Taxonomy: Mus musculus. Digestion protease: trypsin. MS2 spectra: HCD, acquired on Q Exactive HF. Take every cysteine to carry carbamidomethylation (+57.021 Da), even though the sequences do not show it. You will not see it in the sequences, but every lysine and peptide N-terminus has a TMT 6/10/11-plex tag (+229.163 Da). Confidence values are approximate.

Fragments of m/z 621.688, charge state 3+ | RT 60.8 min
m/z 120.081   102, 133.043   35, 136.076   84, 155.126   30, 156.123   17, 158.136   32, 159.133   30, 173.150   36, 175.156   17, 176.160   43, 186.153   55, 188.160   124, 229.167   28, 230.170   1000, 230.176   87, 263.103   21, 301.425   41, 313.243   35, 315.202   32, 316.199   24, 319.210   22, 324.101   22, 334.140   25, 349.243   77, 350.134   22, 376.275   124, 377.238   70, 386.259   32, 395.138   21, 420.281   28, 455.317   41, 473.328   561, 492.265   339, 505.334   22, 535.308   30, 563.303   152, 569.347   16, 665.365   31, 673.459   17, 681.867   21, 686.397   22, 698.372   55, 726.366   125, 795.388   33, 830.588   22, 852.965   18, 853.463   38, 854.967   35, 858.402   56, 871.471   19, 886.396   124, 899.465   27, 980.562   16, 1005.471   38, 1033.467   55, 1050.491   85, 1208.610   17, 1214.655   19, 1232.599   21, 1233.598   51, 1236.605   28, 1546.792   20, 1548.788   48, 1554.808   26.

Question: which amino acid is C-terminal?
That is lysine (K).

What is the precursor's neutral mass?
Taking the proton mass 1.00728 off the m/z and then multiplying by 3 gives 1862.042 Da.

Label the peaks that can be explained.
376.275 y1 +K
473.328 y2 +P
830.588 y3 +K
569.347 y5^2+ +CF
686.397 y7^2+ +AY
377.238 b1 +F
492.265 b2 +D
563.303 b3 +A
726.366 b4 +Y
886.396 b5 +C
1033.467 b6 +F
455.317 y2-H2O
349.243 a1
535.308 a3
698.372 a4
858.402 a5
1005.471 a6
324.101 int. YC
350.134 int. DAY
395.138 int. AYC
505.334 int. FK
665.365 int. CFK
120.081 immonium F
133.043 immonium C(cam)
136.076 immonium Y
230.170 cleaved tag

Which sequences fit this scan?
FDAYCFKPK
Posterior probability: 0.99
Other candidates: none